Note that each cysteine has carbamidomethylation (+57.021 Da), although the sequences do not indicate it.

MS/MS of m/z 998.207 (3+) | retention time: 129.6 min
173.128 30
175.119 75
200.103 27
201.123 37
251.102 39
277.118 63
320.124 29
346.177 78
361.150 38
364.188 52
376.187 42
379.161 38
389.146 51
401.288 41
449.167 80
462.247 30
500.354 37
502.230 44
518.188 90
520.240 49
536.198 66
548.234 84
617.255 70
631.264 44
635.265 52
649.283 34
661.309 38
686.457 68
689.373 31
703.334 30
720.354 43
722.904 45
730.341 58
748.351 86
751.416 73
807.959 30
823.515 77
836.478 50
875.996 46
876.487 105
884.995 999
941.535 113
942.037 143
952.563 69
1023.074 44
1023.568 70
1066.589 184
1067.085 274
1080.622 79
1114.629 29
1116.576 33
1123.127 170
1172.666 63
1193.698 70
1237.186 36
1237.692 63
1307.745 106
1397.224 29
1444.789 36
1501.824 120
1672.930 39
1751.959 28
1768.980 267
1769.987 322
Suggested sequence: LSN[+0.9840]GFEVISYIPGIGHNLQEHSVVLIR
Match confidence: fairly high
PTMs: deamidation on N3 | Calculated monoisotopic mass: 2991.5818 Da | Intensity explained: 86% | Bonds covered: 21 of 26 | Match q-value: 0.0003 | From protein: Small ribosomal subunit protein uS12 (rpsL, Q6MJ11) | Residues: 57-83 | Measured neutral mass: 2991.599 Da
Interpreted peaks: 884.995 (y16^2), 1769.987 (y16 isotope), 1067.085 (y19^2 isotope), 1768.980 (y16), 1066.589 (y19^2), 1123.127 (y20^2), 942.037 (y17^2 isotope), 1501.824 (y13), 941.535 (y17^2), 1307.745 (y11), 876.487 (y16-NH3^2), 748.351 (b7), 449.167 (internal N[+0.9840]GFE), 1080.622 (y9), 346.177 (internal ISY-H2O), 823.515 (y7), 175.119 (y1), 751.416 (y13^2), 1023.568 (y18^2 isotope), 1193.698 (y10), 952.563 (y8), 686.457 (y6), 277.118 (internal FE), 1237.692 (y22^2 isotope), 1172.666 (y21^2), 730.341 (b7-H2O), 364.188 (internal ISY), 836.478 (y15^2), 520.240 (b5), 875.996 (y16-H2O^2), 722.904 (y12^2), 502.230 (b5-H2O), 1023.074 (y18^2), 720.354 (a7), 376.187 (internal FEV), 401.288 (y3), 251.102 (internal SY), 500.354 (y4), 201.123 (b2), 1237.186 (y22^2), 1444.789 (y12), 649.283 (b6), 462.247 (internal PGIGH), 807.959 (y14^2), 173.128 (a2), 320.124 (internal N[+0.9840]GF), 1751.959 (y16-NH3)

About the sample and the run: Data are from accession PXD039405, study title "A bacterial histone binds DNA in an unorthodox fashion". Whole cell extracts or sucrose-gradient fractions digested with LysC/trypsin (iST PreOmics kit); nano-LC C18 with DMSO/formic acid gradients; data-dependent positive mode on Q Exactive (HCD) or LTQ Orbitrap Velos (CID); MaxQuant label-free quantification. The peptides come from proteins digested with trypsin. Fragmentation: HCD.